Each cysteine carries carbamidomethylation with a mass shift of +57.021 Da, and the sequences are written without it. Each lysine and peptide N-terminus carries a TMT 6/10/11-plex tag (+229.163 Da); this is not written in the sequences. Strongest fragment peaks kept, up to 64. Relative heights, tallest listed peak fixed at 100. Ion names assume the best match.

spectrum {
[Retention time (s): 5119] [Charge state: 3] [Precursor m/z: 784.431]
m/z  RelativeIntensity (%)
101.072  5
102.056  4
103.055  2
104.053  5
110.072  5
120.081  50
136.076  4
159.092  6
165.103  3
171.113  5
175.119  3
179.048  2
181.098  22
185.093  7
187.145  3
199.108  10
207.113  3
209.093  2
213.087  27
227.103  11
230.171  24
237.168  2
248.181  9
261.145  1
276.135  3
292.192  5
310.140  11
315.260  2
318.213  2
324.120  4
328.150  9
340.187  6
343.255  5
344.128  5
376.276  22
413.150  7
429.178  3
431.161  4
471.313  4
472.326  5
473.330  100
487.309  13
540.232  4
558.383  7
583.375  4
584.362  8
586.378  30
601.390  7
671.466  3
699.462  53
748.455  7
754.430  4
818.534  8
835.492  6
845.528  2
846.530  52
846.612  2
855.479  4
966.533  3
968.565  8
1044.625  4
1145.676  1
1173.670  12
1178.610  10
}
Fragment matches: 101.072 Q immonium, 102.056 E immonium, 104.053 M immonium, 120.081 F immonium, 171.113 internal PT-CO, 181.098 internal PT-H2O, 185.093 internal PD-CO, 199.108 internal PT, 209.093 internal EP-H2O, 213.087 internal PD, 227.103 internal EP, 230.171 intact tag, 237.168 y2 2+, 276.135 internal FQ, 310.140 internal PTE-H2O, 315.260 a1, 328.150 internal PTE, 343.255 b1, 344.128 internal PDM, 376.276 y1, 431.161 internal PDMS, 473.330 y2, 487.309 b3, 540.232 internal PTEPD, 558.383 a4, 583.375 y3-H2O, 584.362 y3-NH3, 586.378 b4, 601.390 y3, 671.466 a5, 699.462 b5, 748.455 y4, 818.534 a6, 835.492 y5, 846.530 b6, 966.533 y6, 1044.625 b8, 1145.676 a9, 1173.670 b9, 1178.610 y8
Hits: {"LGSVLFPTEPDMSFQPK": 0.99}
Theoretical neutral mass: 2350.2649 Da | Bonds covered: 13 of 16 | From protein: RNA helicase (MOV10, I3K2W3) | Position in protein: 485-501 | Observed mass: 2350.271 Da

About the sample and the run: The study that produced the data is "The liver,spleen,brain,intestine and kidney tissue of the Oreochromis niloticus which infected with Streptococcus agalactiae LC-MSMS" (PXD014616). Sampled organism(s): Oreochromis niloticus niloticus. Sample conditions: fraction: 5. Proteolytic enzyme: trypsin. Acquired on Q Exactive with HCD.